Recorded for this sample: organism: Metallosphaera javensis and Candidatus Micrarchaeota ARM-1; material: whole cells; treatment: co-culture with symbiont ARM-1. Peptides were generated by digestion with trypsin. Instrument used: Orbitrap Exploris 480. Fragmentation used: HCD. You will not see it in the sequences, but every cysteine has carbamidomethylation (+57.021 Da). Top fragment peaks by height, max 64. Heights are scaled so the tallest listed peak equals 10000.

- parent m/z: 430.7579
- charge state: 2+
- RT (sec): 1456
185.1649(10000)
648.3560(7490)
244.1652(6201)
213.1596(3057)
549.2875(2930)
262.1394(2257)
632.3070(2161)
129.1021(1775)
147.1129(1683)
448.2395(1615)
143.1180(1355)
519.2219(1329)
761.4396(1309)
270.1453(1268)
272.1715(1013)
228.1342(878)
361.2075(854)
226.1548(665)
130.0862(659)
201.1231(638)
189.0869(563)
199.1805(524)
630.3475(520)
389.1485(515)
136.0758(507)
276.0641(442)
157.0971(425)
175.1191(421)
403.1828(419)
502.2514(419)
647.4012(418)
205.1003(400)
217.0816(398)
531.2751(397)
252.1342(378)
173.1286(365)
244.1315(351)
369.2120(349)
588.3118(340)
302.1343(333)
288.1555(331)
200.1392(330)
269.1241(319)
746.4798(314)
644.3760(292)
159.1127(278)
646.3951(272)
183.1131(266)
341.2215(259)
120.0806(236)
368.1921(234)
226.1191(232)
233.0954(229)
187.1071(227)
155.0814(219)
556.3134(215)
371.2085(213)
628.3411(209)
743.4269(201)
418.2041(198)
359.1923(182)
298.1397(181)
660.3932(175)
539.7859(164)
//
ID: VIVTSVDK
Confidence in the match: 0.99
Elemental formula: C38H69N9O13
Monoisotopic mass: 859.5015 Da
Error: -0.3 ppm
Explained intensity: 63%
Bond coverage: 7 of 7
Neutral mass: 859.501 Da
Peak annotations: 147.1129 (y1) | 262.1394 (y2) | 361.2075 (y3) | 448.2395 (y4) | 549.2875 (y5) | 648.3560 (y6) | 761.4396 (y7) | 213.1596 (b2) | 129.1021 (y1-18) | 130.0862 (y1-17) | 244.1315 (y2-18) | 531.2751 (y5-18) | 630.3475 (y6-18) | 743.4269 (y7-18) | 185.1649 (a2) | 159.1127 (internal-SV-28) | 173.1286 (internal-VT-28) | 183.1131 (internal-VT-18) | 187.1071 (internal-SV) | 189.0869 (internal-TS) | 201.1231 (internal-VT) | 270.1453 (internal-VTS-18) | 288.1555 (internal-VTS) | 302.1343 (internal-SVD) | 403.1828 (internal-TSVD)